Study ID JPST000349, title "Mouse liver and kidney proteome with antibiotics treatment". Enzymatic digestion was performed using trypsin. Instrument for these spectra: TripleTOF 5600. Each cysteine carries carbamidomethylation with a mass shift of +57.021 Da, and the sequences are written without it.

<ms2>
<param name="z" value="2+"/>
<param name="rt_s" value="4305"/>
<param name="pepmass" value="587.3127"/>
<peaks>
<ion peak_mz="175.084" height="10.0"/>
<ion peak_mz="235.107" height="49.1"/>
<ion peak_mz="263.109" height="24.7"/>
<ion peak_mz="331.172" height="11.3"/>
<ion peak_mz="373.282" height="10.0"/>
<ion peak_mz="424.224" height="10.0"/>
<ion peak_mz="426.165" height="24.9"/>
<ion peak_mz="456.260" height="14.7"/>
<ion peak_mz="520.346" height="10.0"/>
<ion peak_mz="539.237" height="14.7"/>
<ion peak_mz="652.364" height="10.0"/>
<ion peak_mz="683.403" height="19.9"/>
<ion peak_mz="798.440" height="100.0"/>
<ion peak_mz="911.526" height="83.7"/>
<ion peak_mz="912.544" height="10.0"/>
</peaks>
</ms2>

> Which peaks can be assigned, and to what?
235.107 [a2]; 373.282 [y3]; 424.224 [YFL internal]; 426.165 [DYF internal]; 456.260 [y7^2]; 520.346 [y4]; 683.403 [y5]; 798.440 [y6]; 911.526 [y7]

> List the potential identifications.
DFIDYFLIK, confident

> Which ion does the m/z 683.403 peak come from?
At m/z 683.403 the ion is y5, which denotes the last 5 residues (YFLIK), charge 1+.

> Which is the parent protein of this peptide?
Cytochrome P450 2C38 (Cyp2c38, P56655), residues 262 to 270 (not unique: other genes encoding it, 2).

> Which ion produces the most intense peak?
The annotation at m/z 798.440 is y6, which stands for the last 6 residues (DYFLIK), charge 1+.

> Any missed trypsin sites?
None were missed.